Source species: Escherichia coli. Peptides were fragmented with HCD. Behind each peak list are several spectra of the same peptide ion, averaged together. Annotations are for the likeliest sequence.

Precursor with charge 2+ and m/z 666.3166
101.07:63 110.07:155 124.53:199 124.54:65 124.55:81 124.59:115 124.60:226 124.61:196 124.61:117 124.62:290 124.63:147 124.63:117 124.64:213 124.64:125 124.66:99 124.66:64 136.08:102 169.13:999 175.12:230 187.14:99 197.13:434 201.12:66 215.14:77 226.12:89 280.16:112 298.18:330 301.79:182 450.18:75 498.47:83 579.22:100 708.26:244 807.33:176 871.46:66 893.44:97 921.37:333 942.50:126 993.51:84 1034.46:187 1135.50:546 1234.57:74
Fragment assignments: 169.13 is a2+, 1135.50 is y9+, 197.13 is b2+, 921.37 is y7+, 298.18 is b3+, 708.26 is y5+, 175.12 is y1+, 1034.46 is y8+, 807.33 is y6+, 280.16 is b3-H2O+, 579.22 is y4+, 187.14 is int(TL-CO), 215.14 is int(TL), 450.18 is y3+, 1234.57 is y10+, 201.12 is int(VT)
Assignment: PVTLNVEEC[Carbamidomethyl]DR
Match probability: 99%
Chemical formula: C54H90N16O21S | Backbone bonds with an ion: 9 of 10 | Protein's organism: Escherichia coli